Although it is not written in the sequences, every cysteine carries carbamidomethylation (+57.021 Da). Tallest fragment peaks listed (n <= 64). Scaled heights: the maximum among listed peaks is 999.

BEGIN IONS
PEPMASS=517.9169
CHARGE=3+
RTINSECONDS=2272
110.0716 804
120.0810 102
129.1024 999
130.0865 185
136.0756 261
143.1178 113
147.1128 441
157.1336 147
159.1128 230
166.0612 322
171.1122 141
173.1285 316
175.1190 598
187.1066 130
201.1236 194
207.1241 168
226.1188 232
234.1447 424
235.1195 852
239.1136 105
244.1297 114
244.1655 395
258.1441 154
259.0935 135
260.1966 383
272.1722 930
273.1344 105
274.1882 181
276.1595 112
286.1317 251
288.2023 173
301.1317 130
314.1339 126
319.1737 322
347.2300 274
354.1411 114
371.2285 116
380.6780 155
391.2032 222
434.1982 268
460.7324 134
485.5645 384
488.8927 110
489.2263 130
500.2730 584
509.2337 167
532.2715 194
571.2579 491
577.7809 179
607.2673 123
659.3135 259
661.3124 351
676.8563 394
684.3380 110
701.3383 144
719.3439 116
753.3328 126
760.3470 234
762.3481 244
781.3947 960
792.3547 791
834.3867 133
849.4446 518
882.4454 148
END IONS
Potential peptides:
- PHYGSQTPLHDGSR (confidence 99%)
Calculated monoisotopic mass: 1550.7226 Da | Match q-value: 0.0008 | Protein's organism: Homo sapiens | Neutral mass: 1550.729 Da | Peptide ends: one end was not made by the enzyme
Interpreted peaks:
110.0716  immonium H
136.0756  immonium Y
175.1190  y1
207.1241  a2
235.1195  b2
286.1317  y5(2+)
319.1737  y3
391.2032  y7(2+)
434.1982  y4
485.5645  y13(3+)
571.2579  y5
577.7809  y11(2+)
659.3135  y12(2+)
684.3380  y6
753.3328  b7-18
781.3947  y7
882.4454  y8

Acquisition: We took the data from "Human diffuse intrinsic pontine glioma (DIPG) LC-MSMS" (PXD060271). Organism(s): Homo sapiens. Sample conditions: material: cells; extract: anti-Flag immunoprecipitation. The protease here was trypsin. Fragment spectra were generated by HCD and measured on Q Exactive HF.